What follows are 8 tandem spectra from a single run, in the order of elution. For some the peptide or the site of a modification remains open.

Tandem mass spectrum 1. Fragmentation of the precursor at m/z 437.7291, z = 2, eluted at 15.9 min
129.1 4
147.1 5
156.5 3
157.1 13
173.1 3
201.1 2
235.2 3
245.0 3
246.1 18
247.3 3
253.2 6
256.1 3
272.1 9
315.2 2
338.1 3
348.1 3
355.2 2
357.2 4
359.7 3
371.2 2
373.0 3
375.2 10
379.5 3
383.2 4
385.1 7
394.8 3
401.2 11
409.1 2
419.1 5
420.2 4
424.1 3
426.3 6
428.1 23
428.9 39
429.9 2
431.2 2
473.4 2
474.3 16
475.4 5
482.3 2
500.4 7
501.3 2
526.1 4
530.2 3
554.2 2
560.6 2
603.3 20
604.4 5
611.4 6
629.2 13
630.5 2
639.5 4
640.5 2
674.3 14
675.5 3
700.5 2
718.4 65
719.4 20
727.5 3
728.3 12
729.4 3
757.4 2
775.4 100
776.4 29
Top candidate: VGDQ(deam)VEVK (prob. 0.99)
Labelled peaks:
129.1 4 unassigned
147.1 5 y1
156.5 3 unassigned
157.1 13 b2
173.1 3 unassigned
201.1 2 unassigned
235.2 3 unassigned
245.0 3 unassigned
246.1 18 y2
247.3 3 unassigned
253.2 6 unassigned
256.1 3 unassigned
272.1 9 b3
315.2 2 unassigned
338.1 3 unassigned
348.1 3 unassigned
355.2 2 unassigned
357.2 4 y3-H2O
359.7 3 unassigned
371.2 2 unassigned
373.0 3 unassigned
375.2 10 y3
379.5 3 unassigned
383.2 4 b4-H2O
385.1 7 unassigned
394.8 3 unassigned
401.2 11 b4
409.1 2 unassigned
419.1 5 unassigned
420.2 4 unassigned
424.1 3 unassigned
426.3 6 unassigned
428.1 23 unassigned
428.9 39 p-H2O++
429.9 2 unassigned
431.2 2 unassigned
473.4 2 unassigned
474.3 16 y4
475.4 5 y4 iso1
482.3 2 b5-H2O
500.4 7 b5
501.3 2 b5 iso1
526.1 4 unassigned
530.2 3 unassigned
554.2 2 unassigned
560.6 2 unassigned
603.3 20 y5
604.4 5 y5 iso1
611.4 6 b6-H2O
629.2 13 b6
630.5 2 unassigned
639.5 4 unassigned
640.5 2 unassigned
674.3 14 unassigned
675.5 3 unassigned
700.5 2 unassigned
718.4 65 y6
719.4 20 y6 iso1
727.5 3 unassigned
728.3 12 b7
729.4 3 b7 iso1
757.4 2 y7-H2O
775.4 100 y7
776.4 29 y7 iso1

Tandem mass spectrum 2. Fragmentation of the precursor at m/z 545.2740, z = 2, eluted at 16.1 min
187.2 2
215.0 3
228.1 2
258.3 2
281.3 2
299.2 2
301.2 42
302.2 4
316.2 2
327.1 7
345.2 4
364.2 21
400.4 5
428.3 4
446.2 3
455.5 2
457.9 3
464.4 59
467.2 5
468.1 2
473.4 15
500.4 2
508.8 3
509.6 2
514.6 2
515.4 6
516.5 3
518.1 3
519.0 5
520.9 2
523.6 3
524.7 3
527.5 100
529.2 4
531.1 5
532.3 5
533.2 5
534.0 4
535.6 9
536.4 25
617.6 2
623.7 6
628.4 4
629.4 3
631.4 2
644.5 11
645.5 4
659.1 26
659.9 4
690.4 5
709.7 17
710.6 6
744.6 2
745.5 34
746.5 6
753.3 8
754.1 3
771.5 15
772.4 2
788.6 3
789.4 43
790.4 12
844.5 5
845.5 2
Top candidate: GSTVTEDVPGK (prob. 0.99)
Labelled peaks:
187.2 2 y2-NH3
215.0 3 unassigned
228.1 2 b3-H2O
258.3 2 unassigned
281.3 2 unassigned
299.2 2 unassigned
301.2 42 y3
302.2 4 unassigned
316.2 2 unassigned
327.1 7 unassigned
345.2 4 b4
364.2 21 y7-H2O++
400.4 5 y4
428.3 4 b5-H2O
446.2 3 b5
455.5 2 unassigned
457.9 3 unassigned
464.4 59 y9-H2O++
467.2 5 unassigned
468.1 2 unassigned
473.4 15 y9++
500.4 2 unassigned
508.8 3 unassigned
509.6 2 unassigned
514.6 2 unassigned
515.4 6 y5
516.5 3 y5 iso1
518.1 3 unassigned
519.0 5 unassigned
520.9 2 unassigned
523.6 3 unassigned
524.7 3 unassigned
527.5 100 unassigned
529.2 4 unassigned
531.1 5 unassigned
532.3 5 unassigned
533.2 5 unassigned
534.0 4 unassigned
535.6 9 unassigned
536.4 25 p-H2O++
617.6 2 unassigned
623.7 6 unassigned
628.4 4 unassigned
629.4 3 unassigned
631.4 2 unassigned
644.5 11 y6
645.5 4 y6 iso1
659.1 26 unassigned
659.9 4 unassigned
690.4 5 b7
709.7 17 unassigned
710.6 6 unassigned
744.6 2 unassigned
745.5 34 y7
746.5 6 y7 iso1
753.3 8 unassigned
754.1 3 unassigned
771.5 15 b8-H2O
772.4 2 b8-H2O iso1
788.6 3 unassigned
789.4 43 b8
790.4 12 b8 iso1
844.5 5 y8
845.5 2 y8 iso1

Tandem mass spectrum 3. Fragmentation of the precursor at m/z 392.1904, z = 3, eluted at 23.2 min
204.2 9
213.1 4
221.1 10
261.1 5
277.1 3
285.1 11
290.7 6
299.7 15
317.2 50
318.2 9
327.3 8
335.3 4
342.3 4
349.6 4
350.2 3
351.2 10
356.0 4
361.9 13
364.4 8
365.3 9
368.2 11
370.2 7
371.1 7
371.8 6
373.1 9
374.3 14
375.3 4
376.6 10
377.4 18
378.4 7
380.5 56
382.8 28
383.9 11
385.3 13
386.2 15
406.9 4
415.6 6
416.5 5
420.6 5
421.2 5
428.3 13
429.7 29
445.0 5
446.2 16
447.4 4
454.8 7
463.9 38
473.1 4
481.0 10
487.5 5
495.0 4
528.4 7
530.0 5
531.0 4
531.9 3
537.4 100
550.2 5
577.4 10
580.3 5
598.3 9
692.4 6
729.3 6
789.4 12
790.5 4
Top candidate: no peptide assigned

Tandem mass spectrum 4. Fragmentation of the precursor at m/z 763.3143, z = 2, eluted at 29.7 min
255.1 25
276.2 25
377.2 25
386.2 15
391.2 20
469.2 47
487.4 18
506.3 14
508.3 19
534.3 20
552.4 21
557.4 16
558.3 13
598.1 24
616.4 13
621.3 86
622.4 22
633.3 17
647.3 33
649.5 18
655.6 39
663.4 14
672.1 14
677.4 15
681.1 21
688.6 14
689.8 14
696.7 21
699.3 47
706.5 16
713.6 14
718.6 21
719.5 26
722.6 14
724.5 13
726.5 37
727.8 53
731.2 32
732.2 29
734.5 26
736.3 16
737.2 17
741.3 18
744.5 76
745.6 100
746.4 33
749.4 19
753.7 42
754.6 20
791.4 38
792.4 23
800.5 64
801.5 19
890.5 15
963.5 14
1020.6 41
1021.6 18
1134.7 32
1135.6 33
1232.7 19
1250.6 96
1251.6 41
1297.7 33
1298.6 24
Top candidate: FQDN(deam)GYTFEEM(ox)K (prob. 0.99)
Labelled peaks:
255.1 25 unassigned
276.2 25 b2
377.2 25 unassigned
386.2 15 unassigned
391.2 20 b3
469.2 47 unassigned
487.4 18 unassigned
506.3 14 b4
508.3 19 unassigned
534.3 20 unassigned
552.4 21 y4
557.4 16 unassigned
558.3 13 unassigned
598.1 24 unassigned
616.4 13 unassigned
621.3 86 unassigned
622.4 22 unassigned
633.3 17 unassigned
647.3 33 unassigned
649.5 18 unassigned
655.6 39 unassigned
663.4 14 unassigned
672.1 14 unassigned
677.4 15 unassigned
681.1 21 unassigned
688.6 14 unassigned
689.8 14 y11++
696.7 21 unassigned
699.3 47 y5
706.5 16 unassigned
713.6 14 unassigned
718.6 21 unassigned
719.5 26 unassigned
722.6 14 unassigned
724.5 13 unassigned
726.5 37 b6
727.8 53 unassigned
731.2 32 unassigned
732.2 29 unassigned
734.5 26 unassigned
736.3 16 unassigned
737.2 17 unassigned
741.3 18 unassigned
744.5 76 unassigned
745.6 100 unassigned
746.4 33 unassigned
749.4 19 unassigned
753.7 42 unassigned
754.6 20 unassigned
791.4 38 unassigned
792.4 23 unassigned
800.5 64 y6
801.5 19 y6 iso1
890.5 15 unassigned
963.5 14 y7
1020.6 41 y8
1021.6 18 y8 iso1
1134.7 32 unassigned
1135.6 33 y9
1232.7 19 unassigned
1250.6 96 y10
1251.6 41 y10 iso1
1297.7 33 unassigned
1298.6 24 unassigned

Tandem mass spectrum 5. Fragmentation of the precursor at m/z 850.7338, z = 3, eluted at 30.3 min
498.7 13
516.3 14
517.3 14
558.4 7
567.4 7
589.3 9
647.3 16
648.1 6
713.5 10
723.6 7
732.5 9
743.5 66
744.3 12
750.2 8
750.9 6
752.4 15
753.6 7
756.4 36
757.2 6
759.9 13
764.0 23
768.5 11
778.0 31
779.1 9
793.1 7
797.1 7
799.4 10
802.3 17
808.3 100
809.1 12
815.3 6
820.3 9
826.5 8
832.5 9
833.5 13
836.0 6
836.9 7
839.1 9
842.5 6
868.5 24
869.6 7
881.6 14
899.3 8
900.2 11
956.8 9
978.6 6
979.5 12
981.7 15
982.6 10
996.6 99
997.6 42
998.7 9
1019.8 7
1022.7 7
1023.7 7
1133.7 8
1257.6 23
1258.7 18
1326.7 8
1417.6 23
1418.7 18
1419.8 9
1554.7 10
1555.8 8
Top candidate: (+26)-EEVRVEIC(cam)SEC(cam)HPFYTGRQK (prob. 0.35)
Labelled peaks:
498.7 13 unassigned
516.3 14 unassigned
517.3 14 unassigned
558.4 7 unassigned
567.4 7 y9++
589.3 9 y5
647.3 16 y10++
648.1 6 unassigned
713.5 10 unassigned
723.6 7 unassigned
732.5 9 unassigned
743.5 66 unassigned
744.3 12 unassigned
750.2 8 unassigned
750.9 6 unassigned
752.4 15 y6
753.6 7 y6 iso1
756.4 36 y18+++
757.2 6 unassigned
759.9 13 unassigned
764.0 23 unassigned
768.5 11 b6
778.0 31 b12++
779.1 9 unassigned
793.1 7 unassigned
797.1 7 unassigned
799.4 10 y19+++
802.3 17 b19+++
808.3 100 unassigned
809.1 12 unassigned
815.3 6 unassigned
820.3 9 unassigned
826.5 8 b13++ or y13-H2O++
832.5 9 unassigned
833.5 13 unassigned
836.0 6 unassigned
836.9 7 unassigned
839.1 9 unassigned
842.5 6 unassigned
868.5 24 unassigned
869.6 7 unassigned
881.6 14 b7
899.3 8 unassigned
900.2 11 b14++
956.8 9 y15++
978.6 6 y8-H2O
979.5 12 y8-NH3
981.7 15 b15++
982.6 10 unassigned
996.6 99 y8
997.6 42 y8 iso1
998.7 9 unassigned
1019.8 7 unassigned
1022.7 7 unassigned
1023.7 7 unassigned
1133.7 8 y9
1257.6 23 b10
1258.7 18 b10 iso1
1326.7 8 unassigned
1417.6 23 b11
1418.7 18 b11 iso1
1419.8 9 unassigned
1554.7 10 b12
1555.8 8 b12 iso1

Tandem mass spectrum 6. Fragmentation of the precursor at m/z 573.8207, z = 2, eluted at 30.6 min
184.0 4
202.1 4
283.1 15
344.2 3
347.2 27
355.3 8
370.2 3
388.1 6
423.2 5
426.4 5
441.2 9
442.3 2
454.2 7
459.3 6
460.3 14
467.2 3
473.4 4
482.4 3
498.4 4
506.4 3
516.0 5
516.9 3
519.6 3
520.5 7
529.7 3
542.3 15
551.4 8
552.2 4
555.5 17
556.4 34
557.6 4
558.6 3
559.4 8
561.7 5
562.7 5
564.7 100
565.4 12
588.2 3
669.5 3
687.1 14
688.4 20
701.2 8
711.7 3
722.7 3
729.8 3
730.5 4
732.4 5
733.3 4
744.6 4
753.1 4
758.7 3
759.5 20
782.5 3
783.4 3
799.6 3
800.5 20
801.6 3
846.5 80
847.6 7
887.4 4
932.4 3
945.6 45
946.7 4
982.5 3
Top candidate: (cam)-GSVSAEVISLK (prob. 0.80)
Labelled peaks:
184.0 4 b2-H2O
202.1 4 b2
283.1 15 b3-H2O
344.2 3 unassigned
347.2 27 y3
355.3 8 unassigned
370.2 3 b4-H2O
388.1 6 b4
423.2 5 unassigned
426.4 5 unassigned
441.2 9 b5-H2O
442.3 2 unassigned
454.2 7 unassigned
459.3 6 b5
460.3 14 y4
467.2 3 unassigned
473.4 4 unassigned
482.4 3 unassigned
498.4 4 unassigned
506.4 3 unassigned
516.0 5 unassigned
516.9 3 unassigned
519.6 3 unassigned
520.5 7 unassigned
529.7 3 unassigned
542.3 15 y5-NH3
551.4 8 unassigned
552.2 4 unassigned
555.5 17 unassigned
556.4 34 unassigned
557.6 4 unassigned
558.6 3 unassigned
559.4 8 y5
561.7 5 unassigned
562.7 5 unassigned
564.7 100 p-H2O++
565.4 12 unassigned
588.2 3 b6
669.5 3 unassigned
687.1 14 b7
688.4 20 y6
701.2 8 unassigned
711.7 3 unassigned
722.7 3 unassigned
729.8 3 unassigned
730.5 4 unassigned
732.4 5 unassigned
733.3 4 unassigned
744.6 4 unassigned
753.1 4 unassigned
758.7 3 unassigned
759.5 20 y7
782.5 3 b8-H2O
783.4 3 unassigned
799.6 3 unassigned
800.5 20 b8
801.6 3 b8 iso1
846.5 80 y8
847.6 7 y8 iso1
887.4 4 b9
932.4 3 unassigned
945.6 45 y9
946.7 4 y9 iso1
982.5 3 b10-H2O

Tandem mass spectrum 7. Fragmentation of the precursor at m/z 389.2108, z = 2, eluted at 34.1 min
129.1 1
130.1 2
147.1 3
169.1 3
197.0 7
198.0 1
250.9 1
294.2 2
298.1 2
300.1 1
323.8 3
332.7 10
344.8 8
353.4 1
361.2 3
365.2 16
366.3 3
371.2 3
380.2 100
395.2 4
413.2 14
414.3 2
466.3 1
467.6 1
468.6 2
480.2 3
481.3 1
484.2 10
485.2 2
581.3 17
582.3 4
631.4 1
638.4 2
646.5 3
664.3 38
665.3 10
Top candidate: (+26)-IGTDAFK (prob. 0.40)
Labelled peaks:
129.1 1 unassigned
130.1 2 unassigned
147.1 3 y1
169.1 3 a2
197.0 7 b2
198.0 1 unassigned
250.9 1 unassigned
294.2 2 y2
298.1 2 unassigned
300.1 1 unassigned
323.8 3 unassigned
332.7 10 unassigned
344.8 8 unassigned
353.4 1 unassigned
361.2 3 unassigned
365.2 16 y3
366.3 3 y3 iso1
371.2 3 unassigned
380.2 100 p-H2O++
395.2 4 b4-H2O
413.2 14 b4
414.3 2 b4 iso1
466.3 1 unassigned
467.6 1 unassigned
468.6 2 unassigned
480.2 3 y4
481.3 1 unassigned
484.2 10 b5
485.2 2 b5 iso1
581.3 17 y5
582.3 4 y5 iso1
631.4 1 unassigned
638.4 2 unassigned
646.5 3 unassigned
664.3 38 unassigned
665.3 10 unassigned

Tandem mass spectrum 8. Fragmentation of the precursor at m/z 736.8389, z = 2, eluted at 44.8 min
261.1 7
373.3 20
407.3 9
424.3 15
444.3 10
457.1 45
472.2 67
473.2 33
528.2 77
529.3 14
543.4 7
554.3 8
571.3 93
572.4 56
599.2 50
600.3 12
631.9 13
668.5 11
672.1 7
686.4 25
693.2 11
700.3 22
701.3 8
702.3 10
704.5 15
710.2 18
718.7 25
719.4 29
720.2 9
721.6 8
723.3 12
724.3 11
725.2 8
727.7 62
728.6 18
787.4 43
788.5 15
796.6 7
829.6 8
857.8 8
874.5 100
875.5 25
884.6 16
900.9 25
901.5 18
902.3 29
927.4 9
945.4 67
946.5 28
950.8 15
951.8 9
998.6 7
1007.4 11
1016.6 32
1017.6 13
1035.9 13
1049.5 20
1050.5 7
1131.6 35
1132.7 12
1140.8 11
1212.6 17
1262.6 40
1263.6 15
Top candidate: (+26)-LAMDAASSEFYNK (prob. 0.90)
Labelled peaks:
261.1 7 y2
373.3 20 unassigned
407.3 9 unassigned
424.3 15 y3
444.3 10 unassigned
457.1 45 b4
472.2 67 unassigned
473.2 33 unassigned
528.2 77 b5
529.3 14 b5 iso1
543.4 7 unassigned
554.3 8 y4-NH3
571.3 93 y4
572.4 56 unassigned
599.2 50 b6
600.3 12 b6 iso1
631.9 13 y11++
668.5 11 unassigned
672.1 7 unassigned
686.4 25 b7
693.2 11 unassigned
700.3 22 y5
701.3 8 y5 iso1
702.3 10 unassigned
704.5 15 unassigned
710.2 18 unassigned
718.7 25 unassigned
719.4 29 unassigned
720.2 9 unassigned
721.6 8 unassigned
723.3 12 unassigned
724.3 11 unassigned
725.2 8 unassigned
727.7 62 p-H2O++
728.6 18 unassigned
787.4 43 y6
788.5 15 y6 iso1
796.6 7 unassigned
829.6 8 unassigned
857.8 8 unassigned
874.5 100 y7
875.5 25 y7 iso1
884.6 16 unassigned
900.9 25 unassigned
901.5 18 unassigned
902.3 29 b9
927.4 9 y8-H2O
945.4 67 y8
946.5 28 y8 iso1
950.8 15 unassigned
951.8 9 unassigned
998.6 7 y9-H2O
1007.4 11 unassigned
1016.6 32 y9
1017.6 13 y9 iso1
1035.9 13 unassigned
1049.5 20 b10
1050.5 7 b10 iso1
1131.6 35 y10
1132.7 12 y10 iso1
1140.8 11 unassigned
1212.6 17 b11
1262.6 40 y11
1263.6 15 y11 iso1

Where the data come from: Sample source (organism): Bacillus subtilis subsp. subtilis str. 168. Experimental condition: strain: 168 trp+; material: cells (intracellular proteins); extract: Lys-C digest; method: LTQ Orbitrap Elite, CID. Fragmentation mode: CID. Fragments were measured at unit resolution, so match them within 0.5 m/z.